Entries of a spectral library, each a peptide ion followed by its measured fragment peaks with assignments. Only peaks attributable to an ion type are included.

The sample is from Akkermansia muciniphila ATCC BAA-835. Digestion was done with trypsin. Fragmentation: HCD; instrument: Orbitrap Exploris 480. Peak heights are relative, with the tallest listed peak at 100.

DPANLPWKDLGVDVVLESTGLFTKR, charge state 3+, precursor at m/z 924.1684
1038.560   100 <y9>
1151.640   98 <y10>
909.516   92 <y8>
711.357   82 <b13 2+>
511.251   69 <b5>
1130.628   69 <y20 2+>
398.168   47 <b4>
120.081   40 <immonium F>
1250.713   37 <y11>
721.440   34 <y6>
760.891   32 <b14 2+>
822.495   31 <y7>
918.496   24 <prec-NH3 3+>
1020.555   21 <y9-H2O>
653.845   21 <b12 2+>
175.119   19 <y1>
1150.605   18 <b10>
213.160   18 <internal VL>
576.325   17 <y10 2+>
1207.616   16 <b11>
551.327   15 <y4>
Estimated probability: 99%

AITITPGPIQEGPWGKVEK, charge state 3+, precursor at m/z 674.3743
761.407   100 <y14 2+>
157.133   42 <a2>
811.930   41 <y15 2+>
159.092   22 <immonium W>
187.144   22 <internal IT-CO>
258.145   21 <y2-H2O>
185.128   20 <b2>
129.102   20 <y1-H2O>
215.139   18 <internal IT>
268.165   16 <b3-H2O>
286.177   15 <b3>
684.364   14 <y12 2+>
712.881   13 <y13 2+>
900.495   13 <y8>
316.187   9 <internal TIT>
1029.534   9 <y9>
1157.587   7 <y10>
381.251   6 <b4-H2O>
918.998   6 <y17 2+>
199.108   6 <internal TP>
1140.567   6 <y10-NH3>
147.113   6 <y1>
Estimated probability: 99%